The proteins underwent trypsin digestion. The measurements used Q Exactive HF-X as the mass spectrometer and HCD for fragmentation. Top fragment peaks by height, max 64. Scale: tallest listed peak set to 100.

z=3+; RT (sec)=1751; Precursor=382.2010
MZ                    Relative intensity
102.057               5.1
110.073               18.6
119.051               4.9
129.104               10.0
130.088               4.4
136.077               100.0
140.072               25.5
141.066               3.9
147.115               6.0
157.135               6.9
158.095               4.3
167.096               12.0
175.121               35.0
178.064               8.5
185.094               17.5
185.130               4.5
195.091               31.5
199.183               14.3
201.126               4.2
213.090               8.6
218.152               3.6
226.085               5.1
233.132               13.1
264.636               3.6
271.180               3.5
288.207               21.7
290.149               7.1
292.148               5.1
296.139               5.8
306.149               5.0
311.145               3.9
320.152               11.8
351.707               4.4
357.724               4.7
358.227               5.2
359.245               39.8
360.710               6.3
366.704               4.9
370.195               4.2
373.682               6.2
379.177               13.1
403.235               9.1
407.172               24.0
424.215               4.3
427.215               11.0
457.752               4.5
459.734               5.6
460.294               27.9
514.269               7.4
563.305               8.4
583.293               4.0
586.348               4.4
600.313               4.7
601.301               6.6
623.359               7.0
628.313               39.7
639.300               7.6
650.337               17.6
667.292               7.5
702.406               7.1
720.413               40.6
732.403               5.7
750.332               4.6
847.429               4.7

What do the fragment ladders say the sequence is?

The uncharged mass of the precursor at m/z 382.2010 (3+) is 1143.581 Da.

We read the y series from the C-terminus, starting from water plus a proton (19.018):
y1 175.121: +156.103 = R
y2 288.207: +113.086 = L/I
y3 359.245: +71.038 = A
y4 460.294: +101.049 = T
y5 623.359: +163.065 = Y
y6 720.413: +97.054 = P
From the last y ion to the whole peptide (MH+): 424.18 = a gap that this step does not resolve

Partial sequence: (424.18 Da)PYTALR. Mass does not tell L from I, so L stands for either.

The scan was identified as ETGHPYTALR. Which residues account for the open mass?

ETGH weighs 424.171, for the gap of 424.18.
Peptide mass: 1143.567 Da (calculated).

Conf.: confident
Annotation:
102.057  a1
110.073  imm(H)
136.077  imm(Y)
157.135  internal AL-CO
158.095  y1-NH3
167.096  internal GH-CO
175.121  y1
185.130  internal AL
195.091  internal GH
213.090  b2-H2O
271.180  y2-NH3
288.207  y2
296.139  internal TGH
351.707  y6-H2O++
359.245  y3
360.710  y6++
407.172  b4-H2O
457.752  y8++
460.294  y4
623.359  y5
667.292  b6-H2O
702.406  y6-H2O
720.413  y6